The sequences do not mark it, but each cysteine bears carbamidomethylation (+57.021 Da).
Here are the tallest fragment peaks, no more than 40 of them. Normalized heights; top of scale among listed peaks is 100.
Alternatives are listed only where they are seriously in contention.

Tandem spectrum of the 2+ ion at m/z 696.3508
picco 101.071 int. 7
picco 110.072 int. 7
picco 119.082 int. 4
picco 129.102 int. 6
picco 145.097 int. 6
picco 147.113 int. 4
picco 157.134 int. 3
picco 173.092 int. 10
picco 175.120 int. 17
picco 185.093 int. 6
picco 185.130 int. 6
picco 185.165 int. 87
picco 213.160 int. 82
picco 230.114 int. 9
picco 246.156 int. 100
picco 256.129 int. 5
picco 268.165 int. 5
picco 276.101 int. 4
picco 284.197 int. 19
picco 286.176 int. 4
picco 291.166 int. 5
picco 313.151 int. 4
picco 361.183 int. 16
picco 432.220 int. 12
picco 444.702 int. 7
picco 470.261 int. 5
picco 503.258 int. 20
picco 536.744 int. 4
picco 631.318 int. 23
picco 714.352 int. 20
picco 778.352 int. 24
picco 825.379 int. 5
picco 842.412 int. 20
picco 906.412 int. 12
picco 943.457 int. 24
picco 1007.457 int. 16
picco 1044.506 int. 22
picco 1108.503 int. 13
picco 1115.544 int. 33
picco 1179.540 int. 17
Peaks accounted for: y1 +R at 175.120, y2 +A at 246.156, y3 +D at 361.183, y4 +A at 432.220, y5 +A at 503.258, y6 +Q at 631.318, y7 +M(+15.99) at 778.352, y8 +Q at 906.412, y9 +T at 1007.457, y10 +T at 1108.503, y11 +A at 1179.540, b2 +VL at 213.160, b3 +A at 284.197, y7-CH4SO at 714.352, y8-CH4SO at 842.412, y8-H2O²⁺ at 444.702, y10-CH4SO at 1044.506, y11-CH4SO at 1115.544, b9-NH3 at 943.457, a2 at 185.165, int AT-CO at 145.097, int LA-CO at 157.134, int AT at 173.092, int LA at 185.130, int TQ at 230.114, int LAT-H2O at 268.165, int QM(+15.99) at 276.101, int LAT at 286.176, imm Q at 101.071
Plausible peptides:
1. VLATTQM(+15.99)QAADAR | very strong, 99%
Molecular formula: C56H98N18O21S
Theoretical neutral mass: 1390.6875 Da
Precursor mass error: -0.3 ppm
Share of listed intensity explained: 92%
Bond coverage: 11 of 12
Source protein: Aminopeptidase N (ANPEP, P79143)
Protein positions: 212-224
Taxon: Canis lupus
Neutral mass: 1390.687 Da
Order not shown by the fragments: V1-L2

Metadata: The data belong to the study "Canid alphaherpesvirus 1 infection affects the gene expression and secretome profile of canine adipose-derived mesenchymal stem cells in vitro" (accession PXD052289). Sample from Canis lupus familiaris. The study asks how infection with canid alphaherpesvirus 1 changes canine adipose-derived mesenchymal stem cells. Cells from six donor dogs were left uninfected or infected, and the proteins they secreted into serum-free medium over 48 hours were profiled by label-free LC-MS/MS. Sample details: material: secretome (conditioned medium) of adipose-derived mesenchymal stem cells; medium: DMEM low glucose. Enzymatic digestion was performed using trypsin. Data acquired on Q Exactive Plus.